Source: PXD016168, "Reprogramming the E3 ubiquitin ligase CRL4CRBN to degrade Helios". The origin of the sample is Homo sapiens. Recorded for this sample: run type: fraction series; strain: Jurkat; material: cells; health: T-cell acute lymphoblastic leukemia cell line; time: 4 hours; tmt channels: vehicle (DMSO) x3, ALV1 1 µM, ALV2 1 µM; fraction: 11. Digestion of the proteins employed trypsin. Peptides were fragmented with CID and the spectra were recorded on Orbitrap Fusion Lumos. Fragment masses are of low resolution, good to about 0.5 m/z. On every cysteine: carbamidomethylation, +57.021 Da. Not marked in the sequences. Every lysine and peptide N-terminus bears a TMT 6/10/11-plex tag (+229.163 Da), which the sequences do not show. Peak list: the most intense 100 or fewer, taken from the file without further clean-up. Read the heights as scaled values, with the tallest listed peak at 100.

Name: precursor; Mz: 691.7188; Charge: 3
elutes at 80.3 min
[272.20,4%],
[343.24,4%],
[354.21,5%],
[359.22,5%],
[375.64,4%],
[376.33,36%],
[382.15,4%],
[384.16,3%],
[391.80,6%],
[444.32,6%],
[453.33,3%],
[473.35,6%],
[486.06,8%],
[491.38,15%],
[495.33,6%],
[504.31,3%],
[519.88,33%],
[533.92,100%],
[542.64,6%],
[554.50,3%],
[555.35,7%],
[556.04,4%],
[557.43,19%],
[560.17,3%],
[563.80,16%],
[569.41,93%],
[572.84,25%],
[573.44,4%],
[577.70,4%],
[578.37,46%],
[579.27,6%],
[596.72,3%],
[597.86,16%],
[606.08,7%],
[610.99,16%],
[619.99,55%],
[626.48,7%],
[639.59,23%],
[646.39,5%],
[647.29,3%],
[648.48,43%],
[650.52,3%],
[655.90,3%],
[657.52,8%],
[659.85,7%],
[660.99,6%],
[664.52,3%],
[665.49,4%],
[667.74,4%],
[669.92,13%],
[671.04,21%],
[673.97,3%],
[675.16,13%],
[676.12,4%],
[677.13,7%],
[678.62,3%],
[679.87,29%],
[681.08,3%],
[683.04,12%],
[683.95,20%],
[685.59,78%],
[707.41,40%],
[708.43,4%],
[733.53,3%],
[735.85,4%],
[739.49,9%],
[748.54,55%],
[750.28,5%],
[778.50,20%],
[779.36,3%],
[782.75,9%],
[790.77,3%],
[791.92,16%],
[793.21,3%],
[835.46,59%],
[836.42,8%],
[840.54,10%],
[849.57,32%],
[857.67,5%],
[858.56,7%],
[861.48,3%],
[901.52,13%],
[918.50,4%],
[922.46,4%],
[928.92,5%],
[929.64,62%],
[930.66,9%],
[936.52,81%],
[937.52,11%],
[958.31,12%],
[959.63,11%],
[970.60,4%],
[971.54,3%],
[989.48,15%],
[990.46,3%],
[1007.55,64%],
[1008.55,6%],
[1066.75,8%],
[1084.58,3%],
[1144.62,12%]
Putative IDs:
1) TLLQPFHATGAESDK 99%
Formula: C87[13C]8H151N21[15N]2O28
Share of listed intensity explained: 69%
Protein: Ral GTPase-activating protein subunit alpha-1 (RALGAPA1, Q6GYQ0)
Protein positions: 1406-1420
Order not fixed by the main ion series: T1-L2, Q4-P5
Peak annotations:
376.33,y1
491.38,y2
578.37,y3
707.41,y4
778.50,y5
835.46,y6
936.52,y7
1007.55,y8
504.31,y8^2
1144.62,y9
572.84,y9^2
646.39,y10^2
444.32,b2
557.43,b3
929.64,b6
1066.75,b7
533.92,b7^2
569.41,b8^2
619.99,b9^2
648.48,b10^2
683.95,b11^2
748.54,b12^2
791.92,b13^2
849.57,b14^2
473.35,y2-H2O
563.80,y9-H2O^2
610.99,b9-H2O^2
639.59,b10-H2O^2
675.16,b11-H2O^2
739.49,b12-H2O^2
840.54,b14-H2O^2
657.52,a4
579.27,y3 isotope
708.43,y4 isotope
779.36,y5 isotope
836.42,y6 isotope
930.66,b6 isotope
937.52,y7 isotope
1008.55,y8 isotope